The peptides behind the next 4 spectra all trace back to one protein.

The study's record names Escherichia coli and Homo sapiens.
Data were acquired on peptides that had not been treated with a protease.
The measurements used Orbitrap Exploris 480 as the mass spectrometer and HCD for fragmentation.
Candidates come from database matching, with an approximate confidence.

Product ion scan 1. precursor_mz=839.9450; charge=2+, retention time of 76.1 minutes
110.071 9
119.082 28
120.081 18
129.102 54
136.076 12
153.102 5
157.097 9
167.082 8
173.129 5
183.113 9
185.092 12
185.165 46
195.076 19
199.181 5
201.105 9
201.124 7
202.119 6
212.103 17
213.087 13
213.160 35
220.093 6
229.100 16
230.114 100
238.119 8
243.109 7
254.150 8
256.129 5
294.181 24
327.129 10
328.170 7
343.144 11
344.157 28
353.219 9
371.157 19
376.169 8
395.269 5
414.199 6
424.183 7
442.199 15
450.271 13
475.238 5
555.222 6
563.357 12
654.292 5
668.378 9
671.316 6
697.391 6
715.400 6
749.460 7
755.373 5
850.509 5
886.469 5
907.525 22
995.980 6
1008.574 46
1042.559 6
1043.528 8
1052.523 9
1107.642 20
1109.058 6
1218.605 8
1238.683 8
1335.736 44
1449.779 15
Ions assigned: 294.181 -> y2 +KF, 450.271 -> y4 +GV, 563.357 -> y5 +L, 749.460 -> y7 +SV, 850.509 -> y8 +T, 907.525 -> y9 +G, 1008.574 -> y10 +T, 1107.642 -> y11 +V, 1238.683 -> y12 +M, 1335.736 -> y13 +P, 668.378 -> y13²⁺, 1449.779 -> y14 +N, 230.114 -> b2 +TQ, 344.157 -> b3 +N, 671.316 -> b6 +PMV, 212.103 -> b2-H2O, 213.087 -> b2-NH3, 327.129 -> b3-NH3, 424.183 -> b4-NH3, 555.222 -> b5-NH3, 654.292 -> b6-NH3, 202.119 -> a2, 129.102 -> internal GV-CO, 157.097 -> internal GV, 173.129 -> internal VT-CO, 183.113 -> internal VT-H2O, 185.165 -> internal VL-CO, 201.105 -> internal PM-CO, 201.124 -> internal VT, 213.160 -> internal VL, 229.100 -> internal PM, 243.109 -> internal QN, 328.170 -> internal PMV, 343.144 -> internal NPM, 120.081 -> F immonium
Putative IDs:
#1 TQNPMVTGTSVLGVKF (firm)

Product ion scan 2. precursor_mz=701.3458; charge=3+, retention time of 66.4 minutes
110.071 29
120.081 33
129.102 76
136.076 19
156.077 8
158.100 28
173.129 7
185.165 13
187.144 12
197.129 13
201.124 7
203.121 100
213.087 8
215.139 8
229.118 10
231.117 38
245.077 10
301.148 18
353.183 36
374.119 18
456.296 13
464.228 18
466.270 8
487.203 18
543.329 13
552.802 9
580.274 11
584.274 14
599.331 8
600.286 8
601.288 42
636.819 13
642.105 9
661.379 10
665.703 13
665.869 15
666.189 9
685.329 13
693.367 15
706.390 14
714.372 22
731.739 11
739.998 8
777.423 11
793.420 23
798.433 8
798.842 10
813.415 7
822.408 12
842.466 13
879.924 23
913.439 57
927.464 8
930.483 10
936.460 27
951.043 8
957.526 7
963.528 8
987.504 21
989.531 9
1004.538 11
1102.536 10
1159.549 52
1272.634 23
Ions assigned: 456.296 -> y4, 543.329 -> y5 +S, 706.390 -> y6 +Y, 793.420 -> y7 +S, 930.483 -> y8 +H, 987.504 -> y9 +G, 1102.536 -> y10 +D, 1159.549 -> y11 +G, 580.274 -> y11²⁺, 1272.634 -> y12 +L, 636.819 -> y12²⁺, 693.367 -> y13²⁺ +L, 822.408 -> y15²⁺ +EE, 879.924 -> y16²⁺ +D, 936.460 -> y17²⁺ +I, 231.117 -> b2 +MV, 913.439 -> y8-NH3, 813.415 -> y15-H2O²⁺, 927.464 -> y17-H2O²⁺, 203.121 -> a2, 201.124 -> internal ID-CO, 229.118 -> internal ID, 245.077 -> internal DE, 374.119 -> internal DEE, 487.203 -> internal IDEE, 110.071 -> H immonium, 136.076 -> Y immonium
Putative IDs:
#1 MVIDEELLGDGHSYSPRAI (firm)

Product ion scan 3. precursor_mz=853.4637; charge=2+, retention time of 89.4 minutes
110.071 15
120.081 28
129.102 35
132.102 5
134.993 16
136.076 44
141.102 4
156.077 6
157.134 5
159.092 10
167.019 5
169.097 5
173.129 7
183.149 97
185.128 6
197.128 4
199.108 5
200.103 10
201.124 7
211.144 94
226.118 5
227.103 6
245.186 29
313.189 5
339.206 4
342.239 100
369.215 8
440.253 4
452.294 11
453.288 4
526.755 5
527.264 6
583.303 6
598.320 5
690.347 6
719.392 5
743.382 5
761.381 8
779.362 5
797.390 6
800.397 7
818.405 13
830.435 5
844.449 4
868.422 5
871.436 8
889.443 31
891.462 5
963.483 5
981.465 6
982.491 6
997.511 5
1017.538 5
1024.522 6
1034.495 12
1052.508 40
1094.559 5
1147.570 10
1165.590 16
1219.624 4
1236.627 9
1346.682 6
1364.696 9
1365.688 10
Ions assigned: 132.102 -> y1 +L, 245.186 -> y2 +L, 342.239 -> y3 +P, 169.097 -> b2 +AP, 369.215 -> b4 +SL, 440.253 -> b5 +A, 598.320 -> b7 +TG, 761.381 -> b8 +Y, 818.405 -> b9 +G, 889.443 -> b10 +A, 1052.508 -> b11 +Y, 1165.590 -> b12 +L, 1236.627 -> b13 +A, 1364.696 -> b14 +Q, 800.397 -> b9-H2O, 871.436 -> b10-H2O, 1034.495 -> b11-H2O, 1147.570 -> b12-H2O, 1346.682 -> b14-H2O, 141.102 -> a2, 157.134 -> internal LA-CO, 173.129 -> internal SL-CO, 183.149 -> internal PL-CO, 185.128 -> internal LA, 200.103 -> internal AQ, 201.124 -> internal SL, 211.144 -> internal PL, 226.118 -> internal QP, 313.189 -> internal LAQ, 339.206 -> internal QPL, 136.076 -> Y immonium, 1365.688 -> b14+i
Putative IDs:
#1 APSLATGYGAYLAQPLL (firm)

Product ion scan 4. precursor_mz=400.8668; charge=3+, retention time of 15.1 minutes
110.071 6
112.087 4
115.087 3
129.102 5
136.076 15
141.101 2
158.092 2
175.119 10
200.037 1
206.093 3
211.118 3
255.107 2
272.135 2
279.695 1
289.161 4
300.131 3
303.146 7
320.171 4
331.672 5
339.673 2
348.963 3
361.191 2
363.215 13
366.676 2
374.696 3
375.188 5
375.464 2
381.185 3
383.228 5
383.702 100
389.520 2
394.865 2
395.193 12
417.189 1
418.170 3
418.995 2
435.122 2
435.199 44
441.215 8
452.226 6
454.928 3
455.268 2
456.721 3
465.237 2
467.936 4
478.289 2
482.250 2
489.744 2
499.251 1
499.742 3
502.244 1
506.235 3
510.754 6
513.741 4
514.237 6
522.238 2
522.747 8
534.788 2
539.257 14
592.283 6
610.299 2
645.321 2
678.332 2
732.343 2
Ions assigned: 175.119 -> y1 +R, 289.161 -> y2 +N, 452.226 -> y3 +Y, 539.257 -> y4 +S, 383.702 -> y6²⁺ +AR, 441.215 -> y7²⁺ +D, 320.171 -> b2 +YR, 435.199 -> b3 +D, 506.235 -> b4 +A, 331.672 -> b5²⁺ +R, 375.188 -> b6²⁺ +S, 456.721 -> b7²⁺ +Y, 513.741 -> b8²⁺ +N, 158.092 -> y1-NH3, 272.135 -> y2-NH3, 678.332 -> y5-NH3, 339.673 -> y5-NH3²⁺, 374.696 -> y6-H2O²⁺, 510.754 -> y8-NH3²⁺, 303.146 -> b2-NH3, 417.189 -> b3-H2O, 418.170 -> b3-NH3, 732.343 -> b6-NH3, 366.676 -> b6-NH3²⁺, 394.865 -> p-H2O³⁺, 395.193 -> p-NH3³⁺, 112.087 -> R-NH3 immonium, 136.076 -> Y immonium
Putative IDs:
#1 YRDARSYNR (firm)

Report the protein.
Proteasome subunit beta type-4 (PSMB4, P28070, Homo sapiens).

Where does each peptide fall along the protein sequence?
TQNPMVTGTSVLGVKF (46-61), MVIDEELLGDGHSYSPRAI (115-133), APSLATGYGAYLAQPLL (179-195), YRDARSYNR (223-231).

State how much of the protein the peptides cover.
23% of the protein: 61 of 264 residues.